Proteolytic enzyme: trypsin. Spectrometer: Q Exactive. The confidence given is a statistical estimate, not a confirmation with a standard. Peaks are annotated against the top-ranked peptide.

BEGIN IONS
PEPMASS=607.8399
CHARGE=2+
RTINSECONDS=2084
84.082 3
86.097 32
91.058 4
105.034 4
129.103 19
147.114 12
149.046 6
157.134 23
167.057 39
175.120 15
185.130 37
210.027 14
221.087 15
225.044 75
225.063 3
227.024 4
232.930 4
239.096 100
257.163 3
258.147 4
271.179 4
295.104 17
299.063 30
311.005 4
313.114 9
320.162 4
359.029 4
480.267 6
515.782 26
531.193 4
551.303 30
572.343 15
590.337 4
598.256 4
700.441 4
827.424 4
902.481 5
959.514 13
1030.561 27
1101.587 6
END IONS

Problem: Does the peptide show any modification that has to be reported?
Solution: No modification to report.

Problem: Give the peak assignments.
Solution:
84.08 imm(K-NH3)
86.10 imm(L/I)
129.10 y1-H2O
147.11 y1
157.13 a2
185.13 b2
257.16 y2-H2O
258.15 y2-NH3
480.27 y9++
515.78 y10++
551.30 y11++
572.34 y5
700.44 y6
827.42 b9
959.51 y9
1030.56 y10
1101.59 y11

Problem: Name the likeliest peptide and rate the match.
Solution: IAAGSDKPSLQK, confident, 99%

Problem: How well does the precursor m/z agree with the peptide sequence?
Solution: A theoretical m/z of 607.8406 puts the error at -1.2 ppm.

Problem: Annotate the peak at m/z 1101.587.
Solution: Peak m/z 1101.587 -> y11: the last 11 residues (AAGSDKPSLQK), charge 1+.